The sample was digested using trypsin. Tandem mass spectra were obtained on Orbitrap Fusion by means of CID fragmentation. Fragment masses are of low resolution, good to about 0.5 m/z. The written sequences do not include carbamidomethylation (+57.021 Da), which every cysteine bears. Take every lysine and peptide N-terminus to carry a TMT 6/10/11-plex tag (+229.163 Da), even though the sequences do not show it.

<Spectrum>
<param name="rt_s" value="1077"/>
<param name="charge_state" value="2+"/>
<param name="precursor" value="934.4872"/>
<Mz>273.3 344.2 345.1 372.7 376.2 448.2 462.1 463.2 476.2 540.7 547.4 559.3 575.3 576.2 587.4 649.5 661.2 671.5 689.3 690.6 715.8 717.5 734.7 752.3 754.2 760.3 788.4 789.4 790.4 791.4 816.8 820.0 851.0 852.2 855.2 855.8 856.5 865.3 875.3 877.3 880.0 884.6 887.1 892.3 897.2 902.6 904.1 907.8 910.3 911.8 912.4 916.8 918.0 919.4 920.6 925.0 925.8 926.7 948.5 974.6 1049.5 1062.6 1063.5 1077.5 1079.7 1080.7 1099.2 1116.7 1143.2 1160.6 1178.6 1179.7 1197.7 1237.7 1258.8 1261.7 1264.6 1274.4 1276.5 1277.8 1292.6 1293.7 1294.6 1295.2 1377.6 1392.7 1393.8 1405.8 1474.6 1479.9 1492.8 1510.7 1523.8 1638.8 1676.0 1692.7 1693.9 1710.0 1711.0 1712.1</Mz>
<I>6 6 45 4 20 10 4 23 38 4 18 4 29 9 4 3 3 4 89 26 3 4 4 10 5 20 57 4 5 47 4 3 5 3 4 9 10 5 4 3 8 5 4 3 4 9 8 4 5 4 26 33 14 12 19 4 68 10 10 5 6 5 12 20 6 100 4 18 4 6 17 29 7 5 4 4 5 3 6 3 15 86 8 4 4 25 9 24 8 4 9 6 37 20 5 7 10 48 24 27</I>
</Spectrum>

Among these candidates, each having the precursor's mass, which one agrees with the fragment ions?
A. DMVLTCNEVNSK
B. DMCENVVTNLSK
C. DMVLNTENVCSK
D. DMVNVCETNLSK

It is D, DMVNVCETNLSK. Series b and y, matched ions: 15 for A, 14 for B, 10 for C and 22 for D.

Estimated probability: 99%
Assigned peaks:
  376.2 y1 +K
  463.2 y2 +S
  690.6 y4 +NL
  791.4 y5 +T
  920.6 y6 +E
  1080.7 y7 +C
  1179.7 y8 +V
  1293.7 y9 +N
  1392.7 y10 +V
  1523.8 y11 +M
  345.1 b1 +D
  476.2 b2 +M
  575.3 b3 +V
  689.3 b4 +N
  788.4 b5 +V
  948.5 b6 +C
  1077.5 b7 +E
  1178.6 b8 +T
  1292.6 b9 +N
  1405.8 b10 +L
  1492.8 b11 +S
  559.3 y3-17
  902.6 y6-18
  1062.6 y7-18
  1063.5 y7-17
  1276.5 y9-17
  671.5 b4-18
  1160.6 b8-18
  1474.6 b11-18
  448.2 a2
  547.4 a3
  661.2 a4
  760.3 a5
  1049.5 a7
  1264.6 a9
  925.8 prec-18^2
  576.2 b3 M+1
  789.4 b5 M+1
  1294.6 y9 M+1
  1393.8 y10 M+1